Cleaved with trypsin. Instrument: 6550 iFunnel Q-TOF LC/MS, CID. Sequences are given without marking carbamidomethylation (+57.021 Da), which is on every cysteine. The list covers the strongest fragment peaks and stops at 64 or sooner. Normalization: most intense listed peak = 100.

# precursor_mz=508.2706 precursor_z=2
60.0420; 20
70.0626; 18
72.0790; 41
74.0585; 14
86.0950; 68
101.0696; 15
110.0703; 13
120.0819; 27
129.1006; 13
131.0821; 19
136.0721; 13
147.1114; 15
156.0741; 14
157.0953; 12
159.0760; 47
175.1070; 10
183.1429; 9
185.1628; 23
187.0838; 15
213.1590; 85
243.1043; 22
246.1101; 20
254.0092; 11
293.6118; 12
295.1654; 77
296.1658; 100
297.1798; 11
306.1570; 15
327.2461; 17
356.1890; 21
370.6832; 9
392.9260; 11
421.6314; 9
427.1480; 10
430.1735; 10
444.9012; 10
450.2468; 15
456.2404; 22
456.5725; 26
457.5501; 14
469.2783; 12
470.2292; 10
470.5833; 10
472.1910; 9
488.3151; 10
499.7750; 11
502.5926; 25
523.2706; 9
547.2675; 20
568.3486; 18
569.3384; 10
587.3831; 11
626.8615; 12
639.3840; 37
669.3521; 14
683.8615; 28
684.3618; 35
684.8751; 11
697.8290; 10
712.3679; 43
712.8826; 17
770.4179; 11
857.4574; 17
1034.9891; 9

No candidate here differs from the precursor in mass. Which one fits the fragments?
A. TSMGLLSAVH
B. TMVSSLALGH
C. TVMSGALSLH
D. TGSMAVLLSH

D = TGSMAVLLSH. The number of matched b and y ions is 2 for A, 2 for B, 4 for C and 10 for D.

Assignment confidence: 0.90
Interpreted peaks:
86.0950 → imm(L/I)
159.0760 → b2
72.0790 → imm(V)
639.3840 → y6
243.1043 → y2
356.1890 → y3
246.1101 → b3
131.0821 → a2
568.3486 → y5
857.4574 → y8
156.0741 → y1
110.0703 → imm(H)
469.2783 → y4
770.4179 → y7
430.1735 → b5-H2O